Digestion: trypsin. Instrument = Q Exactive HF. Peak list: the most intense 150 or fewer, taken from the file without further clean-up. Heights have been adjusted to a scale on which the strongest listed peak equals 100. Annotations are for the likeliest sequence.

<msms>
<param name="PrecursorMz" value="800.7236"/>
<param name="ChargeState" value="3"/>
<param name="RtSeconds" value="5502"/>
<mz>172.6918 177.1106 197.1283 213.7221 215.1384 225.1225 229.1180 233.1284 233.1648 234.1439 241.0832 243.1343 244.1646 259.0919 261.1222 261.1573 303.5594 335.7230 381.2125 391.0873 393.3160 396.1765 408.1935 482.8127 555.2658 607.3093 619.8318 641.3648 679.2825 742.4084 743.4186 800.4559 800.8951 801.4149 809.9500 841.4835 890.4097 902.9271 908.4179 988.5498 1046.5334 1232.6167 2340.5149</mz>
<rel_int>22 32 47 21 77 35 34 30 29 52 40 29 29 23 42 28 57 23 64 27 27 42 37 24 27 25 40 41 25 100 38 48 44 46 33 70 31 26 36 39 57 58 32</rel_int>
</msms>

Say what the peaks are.
a2	215.1384
b2-H2O	225.1225
int. LD	229.1180
int. PY-CO	233.1284
int. FL-CO	233.1648
y2	234.1439
int. EE-H2O	241.0832
b2	243.1343
int. EE	259.0919
int. PY	261.1222
int. FL	261.1573
y3	381.2125
int. PYF	408.1935
y5	641.3648
y6	742.4084
y6 M+1	743.4186
y7	841.4835
b7	908.4179
y8	988.5498
y10	1232.6167

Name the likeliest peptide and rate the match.
1. EIEEPYFFLDEFVTFLFSK (confidence 90%)